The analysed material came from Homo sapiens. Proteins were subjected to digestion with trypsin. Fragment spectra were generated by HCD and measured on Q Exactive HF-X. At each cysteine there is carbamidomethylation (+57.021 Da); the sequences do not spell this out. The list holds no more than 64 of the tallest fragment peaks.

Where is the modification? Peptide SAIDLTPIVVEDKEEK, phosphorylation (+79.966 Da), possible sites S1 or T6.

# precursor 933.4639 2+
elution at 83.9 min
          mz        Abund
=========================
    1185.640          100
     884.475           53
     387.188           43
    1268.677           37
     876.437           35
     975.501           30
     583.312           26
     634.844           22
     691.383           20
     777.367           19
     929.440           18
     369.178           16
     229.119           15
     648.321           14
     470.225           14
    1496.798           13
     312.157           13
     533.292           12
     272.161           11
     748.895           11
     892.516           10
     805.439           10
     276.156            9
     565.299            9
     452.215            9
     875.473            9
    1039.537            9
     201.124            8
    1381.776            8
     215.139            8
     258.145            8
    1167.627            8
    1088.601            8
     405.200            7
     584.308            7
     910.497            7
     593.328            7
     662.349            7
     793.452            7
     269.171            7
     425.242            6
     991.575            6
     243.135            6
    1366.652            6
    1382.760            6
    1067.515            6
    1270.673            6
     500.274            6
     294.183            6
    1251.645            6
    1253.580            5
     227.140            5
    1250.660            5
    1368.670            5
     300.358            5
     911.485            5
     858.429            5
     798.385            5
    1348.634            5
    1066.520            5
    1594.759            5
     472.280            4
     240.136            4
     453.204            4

Looking at b3 at 272.161, b5 at 500.274 and y11 at 1366.652, the match is with T6, not with S1. SAIDLT[Phospho]PIVVEDKEEK, with T6 as the site.

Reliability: 99%
Annotation:
276.156: y2
405.200: y3
533.292: y4
648.321: y5
777.367: y6
876.437: y7
975.501: y8
1185.640: y10
593.328: y10++
1366.652: y11
1594.759: y13
272.161: b3
387.188: b4
500.274: b5
258.145: y2-H2O
858.429: y7-H2O
1167.627: y10-H2O
1268.677: y11-H3PO4
1348.634: y11-H2O
634.844: y11-H3PO4++
1381.776: y12-H3PO4
691.383: y12-H3PO4++
1496.798: y13-H3PO4
748.895: y13-H3PO4++
805.439: y14-H3PO4++
369.178: b4-H2O
583.312: b6-H3PO4
793.452: b8-H3PO4
892.516: b9-H3PO4
991.575: b10-H3PO4
472.280: a5
884.475: precursor-H3PO4++
201.124: int ID-CO
229.119: int ID